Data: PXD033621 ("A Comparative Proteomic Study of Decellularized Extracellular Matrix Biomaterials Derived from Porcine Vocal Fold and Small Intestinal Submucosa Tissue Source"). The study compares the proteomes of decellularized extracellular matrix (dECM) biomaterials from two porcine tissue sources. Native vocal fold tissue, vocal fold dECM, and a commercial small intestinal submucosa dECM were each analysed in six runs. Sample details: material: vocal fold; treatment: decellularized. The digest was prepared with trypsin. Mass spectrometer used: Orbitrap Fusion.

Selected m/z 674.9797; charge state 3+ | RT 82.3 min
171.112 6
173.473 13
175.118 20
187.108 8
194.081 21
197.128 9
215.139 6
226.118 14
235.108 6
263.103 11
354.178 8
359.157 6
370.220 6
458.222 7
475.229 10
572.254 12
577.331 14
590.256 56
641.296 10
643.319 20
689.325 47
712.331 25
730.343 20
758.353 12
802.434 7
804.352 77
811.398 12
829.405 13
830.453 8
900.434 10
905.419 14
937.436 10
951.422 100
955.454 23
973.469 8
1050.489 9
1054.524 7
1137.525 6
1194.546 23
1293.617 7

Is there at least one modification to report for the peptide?
Yes, modified as follows: formylation on S17.

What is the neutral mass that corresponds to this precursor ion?
Take the m/z, subtract 1.00728, multiply what remains by 3, and you get 2021.917 Da.

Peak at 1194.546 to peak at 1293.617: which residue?
For a gap of 99.071, the match is valine (V), with residue mass 99.068.

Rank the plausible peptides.
GTGGVDTAAVGSVFDVS(fo)NADR
P(correct): 90%

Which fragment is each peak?
171.11 AV internal
175.12 y1
187.11 SV internal
235.11 FD-CO internal
263.10 FD internal
354.18 b5-H2O
359.16 DTAA internal
475.23 y4
590.26 y5
641.30 b8-H2O
689.33 y6
712.33 b9-H2O
730.34 b9
804.35 y7
811.40 b10-H2O
829.41 b10
951.42 y8
955.45 b12-H2O
973.47 b12
1050.49 y9
1054.52 b13-H2O
1137.53 y10
1194.55 y11
1293.62 y12

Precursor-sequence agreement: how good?
Calculated m/z: 674.9836; error: -5.8 ppm.

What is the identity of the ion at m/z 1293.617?
m/z 1293.617, ion y12, the last 12 residues (VGSVFDVSNADR), charge 1+.